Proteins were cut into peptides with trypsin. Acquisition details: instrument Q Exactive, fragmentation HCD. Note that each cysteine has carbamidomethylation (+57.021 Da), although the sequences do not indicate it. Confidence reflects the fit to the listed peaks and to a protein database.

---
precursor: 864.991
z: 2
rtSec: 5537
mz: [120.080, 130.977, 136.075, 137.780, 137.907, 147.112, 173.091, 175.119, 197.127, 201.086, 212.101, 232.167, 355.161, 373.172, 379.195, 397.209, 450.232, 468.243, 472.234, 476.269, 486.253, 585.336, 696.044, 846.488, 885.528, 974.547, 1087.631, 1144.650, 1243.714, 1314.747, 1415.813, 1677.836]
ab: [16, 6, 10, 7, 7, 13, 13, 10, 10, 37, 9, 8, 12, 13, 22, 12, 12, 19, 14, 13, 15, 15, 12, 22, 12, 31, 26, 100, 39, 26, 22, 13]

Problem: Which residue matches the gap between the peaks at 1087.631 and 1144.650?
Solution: They sit 57.019 apart, and that matches glycine (G) (residue mass 57.021).

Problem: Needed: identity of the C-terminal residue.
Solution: Lysine [K].

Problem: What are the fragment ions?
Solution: y(1) = 147.112 | y(4) = 476.269 | y(8) = 846.488 | y(9) = 974.547 | y(10) = 1087.631 | y(11) = 1144.650 | y(12) = 1243.714 | y(13) = 1314.747 | y(14) = 1415.813 | b(2) = 201.086 | b(5) = 486.253 | b(4)-H2O = 397.209 | b(5)-H2O = 468.243 | a(2) = 173.091

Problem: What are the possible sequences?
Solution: EALTAVGIQGLTVTEVK
Confidence: high

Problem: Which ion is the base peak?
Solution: m/z 1144.650 is due to y(11), that is, the last 11 residues (GIQGLTVTEVK), charge 1+.